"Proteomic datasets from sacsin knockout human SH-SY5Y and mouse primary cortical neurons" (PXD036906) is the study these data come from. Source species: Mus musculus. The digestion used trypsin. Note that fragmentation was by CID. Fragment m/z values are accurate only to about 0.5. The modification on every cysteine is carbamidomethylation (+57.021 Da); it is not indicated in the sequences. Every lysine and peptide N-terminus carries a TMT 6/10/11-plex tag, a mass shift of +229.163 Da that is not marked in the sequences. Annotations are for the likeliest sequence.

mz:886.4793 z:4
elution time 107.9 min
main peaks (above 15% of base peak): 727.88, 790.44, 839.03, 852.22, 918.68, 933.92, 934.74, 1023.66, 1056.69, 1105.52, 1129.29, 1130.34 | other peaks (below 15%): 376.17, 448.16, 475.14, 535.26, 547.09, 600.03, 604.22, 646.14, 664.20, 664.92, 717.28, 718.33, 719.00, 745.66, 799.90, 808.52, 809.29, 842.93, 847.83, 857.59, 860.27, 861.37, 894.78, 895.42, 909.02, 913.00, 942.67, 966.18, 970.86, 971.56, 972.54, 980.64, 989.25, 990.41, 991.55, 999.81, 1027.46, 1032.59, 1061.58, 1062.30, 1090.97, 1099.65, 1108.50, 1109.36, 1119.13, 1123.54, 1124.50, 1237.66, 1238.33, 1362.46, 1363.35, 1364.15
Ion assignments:
| m/z | ion |
|---|---|
| 376.17 | y1 |
| 475.14 | y2 |
| 604.22 | y3 |
| 790.44 | y4 |
| 861.37 | y5 |
| 1362.46 | y9 |
| 933.92 | y11^2 |
| 991.55 | y12^2 |
| 1108.50 | y14^2 |
| 1237.66 | y16^2 |
| 999.81 | y21^3 |
| 1061.58 | y23^3 |
| 448.16 | b2 |
| 547.09 | b3 |
| 646.14 | b4 |
| 717.28 | b5 |
| 535.26 | b8^2 |
| 664.20 | b10^2 |
| 839.03 | b13^2 |
| 1090.97 | b15^2 |
| 727.88 | b15^3 |
| 809.29 | b17^3 |
| 852.22 | b18^3 |
| 894.78 | b19^3 |
| 918.68 | b20^3 |
| 980.64 | b21^3 |
| 1023.66 | b22^3 |
| 1056.69 | b23^3 |
| 895.42 | b7-H2O |
| 1130.34 | b16-H2O^2 |
| 1363.35 | y9 M+1 |
Suggested sequence: MSVVAPVREEYADFKPFEQAWEVK
Match confidence: 99%
Modifications: only the fixed ones; Error: -0.2 ppm; Protein match: Reticulon-4 (Rtn4, Q99P72); Organism: Mus musculus; Neutral mass: 3541.888 Da